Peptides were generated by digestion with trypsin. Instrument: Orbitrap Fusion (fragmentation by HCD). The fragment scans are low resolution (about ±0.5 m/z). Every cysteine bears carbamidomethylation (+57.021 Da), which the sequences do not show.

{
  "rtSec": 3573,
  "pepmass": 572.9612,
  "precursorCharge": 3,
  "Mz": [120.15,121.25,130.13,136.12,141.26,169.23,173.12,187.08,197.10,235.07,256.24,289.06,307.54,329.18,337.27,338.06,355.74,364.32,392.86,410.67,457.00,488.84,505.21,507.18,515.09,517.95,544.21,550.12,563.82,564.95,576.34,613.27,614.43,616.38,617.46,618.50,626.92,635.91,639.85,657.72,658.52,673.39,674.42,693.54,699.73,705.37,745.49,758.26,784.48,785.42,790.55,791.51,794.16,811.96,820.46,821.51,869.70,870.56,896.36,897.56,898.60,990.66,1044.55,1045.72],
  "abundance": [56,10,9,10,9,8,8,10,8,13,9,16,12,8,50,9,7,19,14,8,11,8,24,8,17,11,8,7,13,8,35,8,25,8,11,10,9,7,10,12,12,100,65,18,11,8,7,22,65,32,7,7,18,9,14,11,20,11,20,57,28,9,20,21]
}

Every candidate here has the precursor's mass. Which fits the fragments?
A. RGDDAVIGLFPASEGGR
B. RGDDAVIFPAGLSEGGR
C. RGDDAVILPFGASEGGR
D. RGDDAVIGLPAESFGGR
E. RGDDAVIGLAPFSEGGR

The answer is A, RGDDAVIGLFPASEGGR.

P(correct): 99%
Labelled peaks: 120.15 Imm-F | 197.10 b2-NH3 | 329.18 b3 | 337.27 y7 2+ | 364.32 b7 2+ | 392.86 b8 2+ | 410.67 y8 2+ | 505.21 y5 | 576.34 y6 | 614.43 b6 | 673.39 y7 | 784.48 b8 | 785.42 b8 isotope | 820.46 y8 | 897.56 b9 | 898.60 b9 isotope | 990.66 y10 | 1044.55 b10